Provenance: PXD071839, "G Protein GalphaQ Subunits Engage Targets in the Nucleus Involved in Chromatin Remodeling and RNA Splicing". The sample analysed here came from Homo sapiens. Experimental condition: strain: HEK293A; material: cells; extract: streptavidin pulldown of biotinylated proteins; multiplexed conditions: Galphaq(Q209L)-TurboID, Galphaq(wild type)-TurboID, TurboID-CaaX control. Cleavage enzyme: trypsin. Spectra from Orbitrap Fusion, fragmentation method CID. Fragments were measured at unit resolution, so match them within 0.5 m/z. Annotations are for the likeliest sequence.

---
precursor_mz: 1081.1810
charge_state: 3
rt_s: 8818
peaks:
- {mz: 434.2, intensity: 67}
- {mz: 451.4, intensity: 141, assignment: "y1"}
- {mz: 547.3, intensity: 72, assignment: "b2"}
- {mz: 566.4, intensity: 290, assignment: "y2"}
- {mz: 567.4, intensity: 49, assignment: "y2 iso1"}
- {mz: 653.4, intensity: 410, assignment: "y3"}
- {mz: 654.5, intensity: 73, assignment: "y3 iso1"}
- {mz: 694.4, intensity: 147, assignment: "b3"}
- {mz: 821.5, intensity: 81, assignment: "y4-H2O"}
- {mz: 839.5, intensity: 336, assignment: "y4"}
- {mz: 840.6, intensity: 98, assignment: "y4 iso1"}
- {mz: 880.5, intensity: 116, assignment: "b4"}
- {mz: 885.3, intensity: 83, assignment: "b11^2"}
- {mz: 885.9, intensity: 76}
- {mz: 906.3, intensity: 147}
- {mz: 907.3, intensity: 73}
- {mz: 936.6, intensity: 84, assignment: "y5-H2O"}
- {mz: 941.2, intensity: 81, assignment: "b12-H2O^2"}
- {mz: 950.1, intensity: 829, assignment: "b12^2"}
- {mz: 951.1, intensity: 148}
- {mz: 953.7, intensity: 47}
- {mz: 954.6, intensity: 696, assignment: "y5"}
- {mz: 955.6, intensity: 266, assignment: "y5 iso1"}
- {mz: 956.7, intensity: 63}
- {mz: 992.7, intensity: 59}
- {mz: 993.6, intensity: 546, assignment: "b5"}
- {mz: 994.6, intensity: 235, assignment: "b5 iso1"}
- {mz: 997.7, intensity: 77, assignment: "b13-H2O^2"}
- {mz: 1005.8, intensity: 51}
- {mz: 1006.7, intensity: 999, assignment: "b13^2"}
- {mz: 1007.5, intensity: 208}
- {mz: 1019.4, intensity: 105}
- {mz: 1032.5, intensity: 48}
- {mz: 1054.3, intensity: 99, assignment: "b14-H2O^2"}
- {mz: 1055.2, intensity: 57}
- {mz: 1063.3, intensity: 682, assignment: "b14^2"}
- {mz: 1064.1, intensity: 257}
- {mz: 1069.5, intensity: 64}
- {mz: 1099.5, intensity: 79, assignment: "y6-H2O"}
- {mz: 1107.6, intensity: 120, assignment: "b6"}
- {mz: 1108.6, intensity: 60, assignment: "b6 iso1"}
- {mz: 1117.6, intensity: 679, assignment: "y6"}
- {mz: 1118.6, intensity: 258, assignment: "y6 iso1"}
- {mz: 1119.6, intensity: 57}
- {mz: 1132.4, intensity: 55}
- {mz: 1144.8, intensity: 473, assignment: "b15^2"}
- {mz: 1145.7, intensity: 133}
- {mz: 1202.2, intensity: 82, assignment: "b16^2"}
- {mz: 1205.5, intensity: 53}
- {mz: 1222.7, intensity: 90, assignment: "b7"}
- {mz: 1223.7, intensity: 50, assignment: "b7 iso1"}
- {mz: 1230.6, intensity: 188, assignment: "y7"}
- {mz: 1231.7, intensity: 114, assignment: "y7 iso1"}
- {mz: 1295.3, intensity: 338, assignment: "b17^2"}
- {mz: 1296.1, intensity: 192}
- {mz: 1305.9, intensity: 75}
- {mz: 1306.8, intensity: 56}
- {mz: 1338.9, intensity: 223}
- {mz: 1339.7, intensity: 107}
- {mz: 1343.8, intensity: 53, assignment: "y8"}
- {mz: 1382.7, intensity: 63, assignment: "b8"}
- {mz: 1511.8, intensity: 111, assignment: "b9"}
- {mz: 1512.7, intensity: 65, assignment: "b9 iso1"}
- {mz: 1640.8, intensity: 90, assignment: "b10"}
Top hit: [TMTpro]-EIM[Oxidation]WINDC[Carbamidomethyl]EEEELLYDWSDK[TMTpro]
P(correct): 0.99
Error: +2.6 ppm; Protein: Desmoplakin (DSP, P15924); Taxon: Homo sapiens; Neutral mass: 3240.521 Da